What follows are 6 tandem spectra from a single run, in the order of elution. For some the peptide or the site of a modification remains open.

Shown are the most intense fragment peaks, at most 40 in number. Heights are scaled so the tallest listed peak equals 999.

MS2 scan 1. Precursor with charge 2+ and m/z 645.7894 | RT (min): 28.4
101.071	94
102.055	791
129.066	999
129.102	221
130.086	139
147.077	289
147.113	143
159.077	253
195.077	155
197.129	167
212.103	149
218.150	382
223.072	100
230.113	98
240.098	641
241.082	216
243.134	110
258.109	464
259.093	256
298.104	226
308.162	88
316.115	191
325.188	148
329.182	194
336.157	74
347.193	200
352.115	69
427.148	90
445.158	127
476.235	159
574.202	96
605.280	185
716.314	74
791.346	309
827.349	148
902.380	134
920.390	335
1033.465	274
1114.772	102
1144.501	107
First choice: EQLEE(cam)EEEAK - weak; EQLE(cam)EEEEAK - very weak
These differ only in where the modification sits.
Neutral mass: 1289.564 Da
Peak identities (top candidate): 101.071 Q immonium | 102.055 a1 | 129.102 y1-H2O | 130.086 y1-NH3 | 147.113 y1 | 218.150 y2 | 230.113 a2 | 240.098 b2-H2O | 241.082 b2-NH3 | 243.134 int LE | 258.109 b2 | 259.093 int EE | 298.104 int EE(cam)-H2O | 316.115 int EE(cam) | 329.182 y3-H2O | 347.193 y3 | 427.148 int EE(cam)E-H2O | 445.158 int EE(cam)E | 476.235 y4 | 574.202 int EE(cam)EE | 605.280 y5 | 791.346 y6 | 902.380 y7-H2O | 920.390 y7 | 1033.465 y8 | 1144.501 y9-NH3

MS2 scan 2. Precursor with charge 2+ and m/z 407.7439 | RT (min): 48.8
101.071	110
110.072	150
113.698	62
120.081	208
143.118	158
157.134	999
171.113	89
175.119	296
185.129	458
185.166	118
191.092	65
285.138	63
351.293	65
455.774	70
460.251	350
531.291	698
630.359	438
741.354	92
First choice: LAVAE(cam)VR - moderate
Neutral mass: 813.473 Da
Peak identities: 143.118 int AV-CO | 157.134 a2 | 171.113 int AV | 175.119 y1 | 185.129 b2 | 460.251 y3 | 531.291 y4 | 630.359 y5

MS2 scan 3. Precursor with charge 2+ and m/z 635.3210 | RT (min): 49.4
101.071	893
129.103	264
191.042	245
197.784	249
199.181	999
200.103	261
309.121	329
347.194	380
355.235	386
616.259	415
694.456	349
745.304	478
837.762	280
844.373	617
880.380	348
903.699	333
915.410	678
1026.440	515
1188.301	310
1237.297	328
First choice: LLQAVEN(-nh3)GDAEK - weak
Neutral mass: 1268.627 Da
Peak identities: 101.071 Q immonium | 129.103 y1-H2O | 199.181 a2 | 200.103 int QA | 347.194 y3 | 355.235 b3 | 616.259 y6 | 745.304 y7 | 844.373 y8 | 915.410 y9 | 1026.440 y10-NH3

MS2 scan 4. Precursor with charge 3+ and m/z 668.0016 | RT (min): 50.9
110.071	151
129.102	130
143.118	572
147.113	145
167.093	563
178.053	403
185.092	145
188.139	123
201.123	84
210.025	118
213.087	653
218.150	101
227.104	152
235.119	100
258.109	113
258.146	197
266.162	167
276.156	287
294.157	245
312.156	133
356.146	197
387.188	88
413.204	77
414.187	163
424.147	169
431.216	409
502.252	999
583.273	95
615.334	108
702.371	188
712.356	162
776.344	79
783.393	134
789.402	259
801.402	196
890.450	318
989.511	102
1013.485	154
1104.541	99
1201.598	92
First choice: (cam)-HVHPTTAPDVTSSLPEEK - weak; H(cam)VHPTTAPDVTSSLPEEK - very weak
These differ only in where the modification sits.
Neutral mass: 2000.983 Da
Peak identities (top candidate): 110.071 H immonium | 129.102 y1-H2O | 147.113 y1 | 167.093 a1 | 185.092 int PD-CO | 201.123 int VT | 213.087 int PD | 227.104 int PE | 235.119 int HP | 258.146 y2-H2O | 266.162 a2 | 276.156 y2 | 294.157 b2 | 312.156 int PDV | 356.146 int PEE | 387.188 y3-H2O | 413.204 b3-H2O | 431.216 b3 | 502.252 y4 | 583.273 int PTTAPD | 615.334 y5 | 702.371 y6 | 712.356 b6-H2O | 783.393 b7-H2O | 789.402 y7 | 801.402 b7 | 890.450 y8 | 989.511 y9 | 1013.485 b9 | 1104.541 y10 | 1201.598 y11

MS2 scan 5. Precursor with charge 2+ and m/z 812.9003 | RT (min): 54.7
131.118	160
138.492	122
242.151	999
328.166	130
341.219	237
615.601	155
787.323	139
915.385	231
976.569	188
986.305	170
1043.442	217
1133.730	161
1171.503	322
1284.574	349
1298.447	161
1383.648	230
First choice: IQVLQQQADD(-h2o)AEER - very weak; IQVLQQQAD(-h2o)DAEER - very weak
These differ only in where the modification sits.
Neutral mass: 1623.786 Da
Peak identities (top candidate): 242.151 b2 | 341.219 b3 | 787.323 y7 | 915.385 y8 | 1043.442 y9 | 1171.503 y10 | 1284.574 y11 | 1383.648 y12

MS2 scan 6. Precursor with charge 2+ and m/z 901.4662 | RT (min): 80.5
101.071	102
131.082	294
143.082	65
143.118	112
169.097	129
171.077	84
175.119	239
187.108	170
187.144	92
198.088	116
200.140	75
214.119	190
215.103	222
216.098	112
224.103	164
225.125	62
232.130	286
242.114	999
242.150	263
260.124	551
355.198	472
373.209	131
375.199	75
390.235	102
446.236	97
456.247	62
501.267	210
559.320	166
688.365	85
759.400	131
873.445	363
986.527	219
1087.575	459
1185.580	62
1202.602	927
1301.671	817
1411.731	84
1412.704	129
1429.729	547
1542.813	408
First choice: (cam)-TTLQVDTLNAELAAER - moderate
Neutral mass: 1800.918 Da
Peak identities: 101.071 Q immonium | 131.082 a1 | 143.082 int AA | 175.119 y1 | 187.108 int VD-CO | 215.103 int VD | 232.130 a2 | 242.114 b2-H2O | 242.150 int LQ | 260.124 b2 | 355.198 b3-H2O | 373.209 b3 | 375.199 y3 | 446.236 y4 | 456.247 int LQVD | 501.267 b4 | 559.320 y5 | 688.365 y6 | 759.400 y7 | 873.445 y8 | 986.527 y9 | 1087.575 y10 | 1185.580 y11-NH3 | 1202.602 y11 | 1301.671 y12 | 1411.731 y13-H2O | 1412.704 y13-NH3 | 1429.729 y13 | 1542.813 y14

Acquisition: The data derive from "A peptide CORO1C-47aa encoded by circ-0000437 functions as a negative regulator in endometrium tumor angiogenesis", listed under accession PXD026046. Sample species: Homo sapiens. Experimental condition: strain: Ishikawa; material: cells; treatment: anti-HA immunoprecipitation. Proteolysis was carried out with trypsin. How were the spectra acquired? On LTQ Orbitrap Elite, using HCD.